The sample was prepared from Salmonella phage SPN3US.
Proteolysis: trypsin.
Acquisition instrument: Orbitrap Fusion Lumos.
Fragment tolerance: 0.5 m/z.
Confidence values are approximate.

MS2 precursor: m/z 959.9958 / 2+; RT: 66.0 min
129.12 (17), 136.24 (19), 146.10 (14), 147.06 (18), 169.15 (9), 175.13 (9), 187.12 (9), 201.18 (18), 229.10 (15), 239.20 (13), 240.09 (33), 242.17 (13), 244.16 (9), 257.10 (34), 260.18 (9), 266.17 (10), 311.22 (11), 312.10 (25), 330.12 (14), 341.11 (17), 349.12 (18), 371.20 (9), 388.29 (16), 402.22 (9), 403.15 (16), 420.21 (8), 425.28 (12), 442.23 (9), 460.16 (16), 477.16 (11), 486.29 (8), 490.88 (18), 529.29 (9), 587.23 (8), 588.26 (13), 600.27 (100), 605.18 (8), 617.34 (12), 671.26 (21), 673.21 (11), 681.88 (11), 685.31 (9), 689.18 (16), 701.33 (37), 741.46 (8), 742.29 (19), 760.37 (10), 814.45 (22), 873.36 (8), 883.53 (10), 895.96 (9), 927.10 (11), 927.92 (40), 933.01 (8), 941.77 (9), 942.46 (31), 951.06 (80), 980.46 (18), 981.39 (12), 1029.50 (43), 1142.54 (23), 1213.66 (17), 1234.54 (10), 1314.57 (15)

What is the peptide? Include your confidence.
1. QQYGQTALSQLTPDQLK (confident, 99%)

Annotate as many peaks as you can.
y(1) at 147.06, a(2) at 229.10, b(2)-NH3 at 240.09, y(2)-H2O at 242.17, b(2) at 257.10, y(2) at 260.18, y(3)-NH3 at 371.20, y(3) at 388.29, b(3)-H2O at 402.22, b(3)-NH3 at 403.15, b(3) at 420.21, b(4)-NH3 at 460.16, b(4) at 477.16, b(5)-H2O at 587.23, b(5)-NH3 at 588.26, y(5) at 600.27, b(5) at 605.18, b(6)-NH3 at 689.18, y(6) at 701.33, b(7)-NH3 at 760.37, y(7) at 814.45, b(8)-NH3 at 873.36, y(16)^2 at 895.96, y(8) at 942.46, p-H2O^2 at 951.06, y(9) at 1029.50, y(10) at 1142.54, y(11) at 1213.66, y(12) at 1314.57

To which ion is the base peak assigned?
The peak at m/z 600.27 is the ion y(5), which here means the last 5 residues (PDQLK), charge 1+.